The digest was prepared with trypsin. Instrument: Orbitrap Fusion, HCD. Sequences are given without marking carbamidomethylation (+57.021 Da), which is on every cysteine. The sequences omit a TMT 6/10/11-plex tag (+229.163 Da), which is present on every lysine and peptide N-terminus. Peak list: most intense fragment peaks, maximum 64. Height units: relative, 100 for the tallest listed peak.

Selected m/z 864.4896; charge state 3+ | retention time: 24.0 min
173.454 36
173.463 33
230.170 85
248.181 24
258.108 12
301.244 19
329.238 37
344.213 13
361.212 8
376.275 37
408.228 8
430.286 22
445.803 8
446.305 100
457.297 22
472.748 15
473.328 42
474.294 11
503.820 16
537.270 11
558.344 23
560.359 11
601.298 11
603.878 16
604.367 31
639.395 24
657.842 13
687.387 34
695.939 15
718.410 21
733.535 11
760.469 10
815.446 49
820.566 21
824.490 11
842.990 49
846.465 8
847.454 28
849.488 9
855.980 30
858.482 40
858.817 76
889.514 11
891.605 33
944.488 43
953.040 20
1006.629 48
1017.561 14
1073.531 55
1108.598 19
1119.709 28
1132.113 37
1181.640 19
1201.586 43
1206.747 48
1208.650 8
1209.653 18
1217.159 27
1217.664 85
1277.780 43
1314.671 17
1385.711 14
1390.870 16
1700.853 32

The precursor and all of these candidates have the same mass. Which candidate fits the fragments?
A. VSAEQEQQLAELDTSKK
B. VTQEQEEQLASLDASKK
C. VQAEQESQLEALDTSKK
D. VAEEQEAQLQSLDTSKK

B. The number of matched b and y ions is 6 for A, 31 for B, 7 for C and 6 for D.

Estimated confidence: very high, 99%
Peak assignments:
mz,ion
230.170,whole tag
258.108,int QE
301.244,a1
329.238,b1
376.275,y1
430.286,b2
446.305,y4 2+
503.820,y5 2+
558.344,b3
560.359,y6 2+
603.878,y7 2+
639.395,y8 2+
687.387,b4
695.939,y9 2+
733.535,y2
815.446,b5
820.566,y3
824.490,y11 2+
858.482,precursor-H2O 3+
858.817,precursor-NH3 3+
891.605,y4
944.488,b6
953.040,y13 2+
1006.629,y5
1017.561,y14 2+
1073.531,b7
1108.598,b16 2+
1119.709,y6
1132.113,y16 2+
1201.586,b8
1206.747,y7
1277.780,y8
1314.671,b9
1385.711,b10
1390.870,y9
1700.853,b13